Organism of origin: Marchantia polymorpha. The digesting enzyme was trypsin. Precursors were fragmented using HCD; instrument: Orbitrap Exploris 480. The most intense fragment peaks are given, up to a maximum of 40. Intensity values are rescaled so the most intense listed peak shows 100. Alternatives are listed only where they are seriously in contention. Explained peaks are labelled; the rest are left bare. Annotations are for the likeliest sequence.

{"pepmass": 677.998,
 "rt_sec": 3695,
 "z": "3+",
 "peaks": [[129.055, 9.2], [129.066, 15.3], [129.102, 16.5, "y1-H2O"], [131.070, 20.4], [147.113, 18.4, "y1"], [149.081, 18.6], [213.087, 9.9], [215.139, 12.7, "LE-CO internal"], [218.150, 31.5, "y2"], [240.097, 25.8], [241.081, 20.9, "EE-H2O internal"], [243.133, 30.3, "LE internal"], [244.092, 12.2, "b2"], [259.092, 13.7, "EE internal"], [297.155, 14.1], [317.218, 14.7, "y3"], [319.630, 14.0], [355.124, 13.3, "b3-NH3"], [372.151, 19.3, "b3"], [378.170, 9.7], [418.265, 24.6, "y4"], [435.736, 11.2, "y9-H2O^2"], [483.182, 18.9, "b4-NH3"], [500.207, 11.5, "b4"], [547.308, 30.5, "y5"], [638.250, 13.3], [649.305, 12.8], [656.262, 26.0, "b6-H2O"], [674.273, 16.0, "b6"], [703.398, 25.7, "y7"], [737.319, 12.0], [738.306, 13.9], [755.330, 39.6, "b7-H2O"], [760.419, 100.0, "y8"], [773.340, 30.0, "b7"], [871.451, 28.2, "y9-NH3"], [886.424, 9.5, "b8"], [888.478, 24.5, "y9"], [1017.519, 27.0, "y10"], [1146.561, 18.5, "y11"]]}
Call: QDQQSSVLEEQGGVETVAK (confidence 99%)
Modified residues: none
Chemical formula: C83H138N24O35
Monoisotopic mass: 2030.9756 Da
Intensity explained: 77%
Backbone bonds with an ion: 15 of 18
Species: Marchantia polymorpha
Precursor neutral mass: 2030.972 Da
Order not fixed by the main ion series: Q1-D2, G13-V14